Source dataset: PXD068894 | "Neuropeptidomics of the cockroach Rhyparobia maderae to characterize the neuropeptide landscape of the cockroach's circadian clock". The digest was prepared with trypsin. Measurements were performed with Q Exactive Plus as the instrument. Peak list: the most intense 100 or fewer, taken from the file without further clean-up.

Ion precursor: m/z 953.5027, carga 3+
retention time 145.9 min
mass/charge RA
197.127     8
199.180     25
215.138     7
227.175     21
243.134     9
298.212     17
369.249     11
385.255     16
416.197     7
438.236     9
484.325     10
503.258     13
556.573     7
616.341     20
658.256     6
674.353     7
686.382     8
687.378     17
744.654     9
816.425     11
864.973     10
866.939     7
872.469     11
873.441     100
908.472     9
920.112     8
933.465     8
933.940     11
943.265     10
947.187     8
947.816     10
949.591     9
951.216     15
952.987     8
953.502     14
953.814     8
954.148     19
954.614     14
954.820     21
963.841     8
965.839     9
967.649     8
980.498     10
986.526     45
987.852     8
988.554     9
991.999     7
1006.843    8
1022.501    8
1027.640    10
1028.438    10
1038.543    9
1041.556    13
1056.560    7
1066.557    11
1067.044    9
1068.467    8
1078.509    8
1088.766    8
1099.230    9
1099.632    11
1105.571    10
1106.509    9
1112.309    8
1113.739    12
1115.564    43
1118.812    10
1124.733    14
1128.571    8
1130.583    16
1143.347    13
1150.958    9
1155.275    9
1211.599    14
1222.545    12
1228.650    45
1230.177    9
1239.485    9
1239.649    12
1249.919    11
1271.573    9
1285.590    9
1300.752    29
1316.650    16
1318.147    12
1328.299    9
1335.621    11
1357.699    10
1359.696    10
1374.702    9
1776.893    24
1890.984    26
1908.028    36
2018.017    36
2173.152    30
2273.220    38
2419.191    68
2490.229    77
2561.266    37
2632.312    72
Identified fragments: no ion series assigned
Best candidate: no peptide assigned
Observed mass: 2857.486 Da